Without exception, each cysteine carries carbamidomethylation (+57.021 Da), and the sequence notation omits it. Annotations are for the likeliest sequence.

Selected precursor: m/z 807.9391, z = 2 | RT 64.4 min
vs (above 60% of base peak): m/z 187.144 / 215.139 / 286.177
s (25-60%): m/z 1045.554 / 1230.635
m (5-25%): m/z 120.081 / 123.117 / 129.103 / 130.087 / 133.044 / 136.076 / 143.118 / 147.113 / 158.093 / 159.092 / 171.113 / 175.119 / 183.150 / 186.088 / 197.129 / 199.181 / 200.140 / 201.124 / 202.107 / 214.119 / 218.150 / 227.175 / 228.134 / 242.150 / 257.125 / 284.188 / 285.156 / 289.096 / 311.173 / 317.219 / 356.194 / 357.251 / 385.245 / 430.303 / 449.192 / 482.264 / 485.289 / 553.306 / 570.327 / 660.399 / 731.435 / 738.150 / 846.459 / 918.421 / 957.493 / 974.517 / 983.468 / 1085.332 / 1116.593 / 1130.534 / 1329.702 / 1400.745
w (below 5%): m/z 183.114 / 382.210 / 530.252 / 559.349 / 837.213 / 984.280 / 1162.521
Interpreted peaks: 147.113 is y1 +K | 218.150 is y2 +A | 317.219 is y3 +V | 430.303 is y4 +L | 559.349 is y5 +E | 660.399 is y6 +T | 731.435 is y7 +A | 846.459 is y8 +D | 974.517 is y9 +Q | 1045.554 is y10 +A | 1116.593 is y11 +A | 1230.635 is y12 +N | 1329.702 is y13 +V | 1400.745 is y14 +A | 215.139 is b2 +TL | 286.177 is b3 +A | 385.245 is b4 +V | 570.327 is b6 +NA | 129.103 is y1-H2O | 130.087 is y1-NH3 | 200.140 is y2-H2O | 201.124 is y2-NH3 | 957.493 is y9-NH3 | 197.129 is b2-H2O | 482.264 is b5-NH3 | 187.144 is a2 | 357.251 is a4 | 143.118 is internal AV-CO | 158.093 is internal NA-CO | 171.113 is internal AV | 186.088 is internal NA | 214.119 is internal VN | 257.125 is internal NAA | 285.156 is internal AVN | 356.194 is internal AVNA
Likeliest peptide: TLAVNAAQDATELVAK
Confidence: very high
Modified residues: none
Formula: C69H119N19O25
Monoisotopic mass: 1613.8625 Da
Share of listed intensity explained: 74%
Source protein: T-complex protein 1 subunit alpha (Esi_0006_0148, D8LQJ7)
Location: 448-463
Organism: Ectocarpus siliculosus
Precursor neutral mass: 1613.864 Da
Residues whose order the peaks leave open: T1-L2

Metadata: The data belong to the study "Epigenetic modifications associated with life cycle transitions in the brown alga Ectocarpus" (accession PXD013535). Origin (species): Ectocarpus siliculosus. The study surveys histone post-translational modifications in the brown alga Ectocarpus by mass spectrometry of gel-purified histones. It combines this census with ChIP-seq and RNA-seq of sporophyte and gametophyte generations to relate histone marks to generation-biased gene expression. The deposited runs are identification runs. Conditions of this sample: strain: Ec32; material: histones from isolated nuclei; extract: acid-extracted histones, SDS-PAGE gel band, protease digest. Protein digestion was performed with trypsin. Fragmentation: HCD; instrument: Q Exactive HF-X.